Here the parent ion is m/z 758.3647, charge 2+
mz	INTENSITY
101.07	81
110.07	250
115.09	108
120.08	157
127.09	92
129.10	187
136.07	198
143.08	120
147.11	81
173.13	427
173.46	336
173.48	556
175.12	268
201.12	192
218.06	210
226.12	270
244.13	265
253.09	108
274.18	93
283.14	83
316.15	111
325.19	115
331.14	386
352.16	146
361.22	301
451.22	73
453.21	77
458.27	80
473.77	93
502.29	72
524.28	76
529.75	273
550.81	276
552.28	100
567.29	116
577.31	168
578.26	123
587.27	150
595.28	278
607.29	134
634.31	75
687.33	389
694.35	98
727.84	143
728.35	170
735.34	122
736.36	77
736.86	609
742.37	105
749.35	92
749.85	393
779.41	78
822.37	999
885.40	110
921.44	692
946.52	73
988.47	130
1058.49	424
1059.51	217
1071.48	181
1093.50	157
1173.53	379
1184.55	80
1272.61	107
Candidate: (+43.01)-VTVDHVSQMDSVR (highly likely, 85%)
Modified residues: carbamylation on the N-terminus; Molecular formula: C61H102N20O23S; Precursor error: +0.1 ppm; Matched intensity: 58%; Bond coverage: 11 of 12; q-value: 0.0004; Neutral mass: 1514.715 Da
Peak assignments:
immonium Q: 101.07
immonium H: 110.07
a1: 115.09
b1: 143.08
internal TV-28: 173.13
y1: 175.12
internal TV: 201.12
b2-18: 226.12
b2: 244.13
internal DH: 253.09
y2: 274.18
internal TVD: 316.15
b3-18: 325.19
internal VDH: 352.16
y3: 361.22
internal TVDH: 453.21
y9(2+): 529.75
a5: 567.29
b10(2+): 578.26
y10(2+): 587.27
b5: 595.28
y5: 607.29
y12(2+): 687.33
b6: 694.35
y6: 735.34
precursor-18(2+): 749.35
precursor-17(2+): 749.85
y7: 822.37
y8: 921.44
y9: 1058.49
y10: 1173.53

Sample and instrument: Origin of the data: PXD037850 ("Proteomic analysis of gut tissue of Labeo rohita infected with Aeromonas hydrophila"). Organism(s): Labeo rohita. The sample: material: intestine tissue; treatment: vehicle (PBS injection); time: 48 hours post infection. The digestion used trypsin. Peptides were fragmented with HCD and the spectra were recorded on Orbitrap Fusion.